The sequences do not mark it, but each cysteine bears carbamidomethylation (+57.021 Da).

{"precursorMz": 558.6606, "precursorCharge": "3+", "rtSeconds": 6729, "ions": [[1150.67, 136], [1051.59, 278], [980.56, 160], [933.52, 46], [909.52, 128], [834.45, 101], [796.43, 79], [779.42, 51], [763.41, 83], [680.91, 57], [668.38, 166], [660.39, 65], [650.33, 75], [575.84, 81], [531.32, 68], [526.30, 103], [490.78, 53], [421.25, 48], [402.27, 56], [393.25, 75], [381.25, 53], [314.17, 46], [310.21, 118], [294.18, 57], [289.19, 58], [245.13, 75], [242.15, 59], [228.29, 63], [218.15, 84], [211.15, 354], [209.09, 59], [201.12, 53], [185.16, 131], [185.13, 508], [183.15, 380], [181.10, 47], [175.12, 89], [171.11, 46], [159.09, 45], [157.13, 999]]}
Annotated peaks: y2 at 218.15; y3 at 289.19; y4 at 402.27; y5 at 531.32; y6 at 668.38; y7 at 796.43; y8 at 909.52; y9 at 980.56; y9^2+ at 490.78; y10 at 1051.59; y10^2+ at 526.30; y11 at 1150.67; y11^2+ at 575.84; y13^2+ at 680.91; b2 at 185.13; b3 at 314.17; y2-NH3 at 201.12; y7-NH3 at 779.42; a2 at 157.13; internal VA at 171.11; internal PL-CO at 183.15; internal PL at 211.15; internal LQ at 242.15; internal PLV at 310.21; internal PLVA at 381.25
Possible sequences:
#1 ALEPLVAALQHELAAK 99%
Mods: none | Molecular formula: C76H128N20O22 | Precursor error: +5.2 ppm | Matched intensity: 80% | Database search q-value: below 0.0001

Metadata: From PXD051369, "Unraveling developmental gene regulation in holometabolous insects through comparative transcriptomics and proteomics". Source organism: Bombyx mori. Sample details: material: whole animal; time: egg, freshly laid (white); stage: egg. Proteins were subjected to digestion with trypsin. Mass spectrometer: Orbitrap Exploris 480. Fragmentation method: HCD.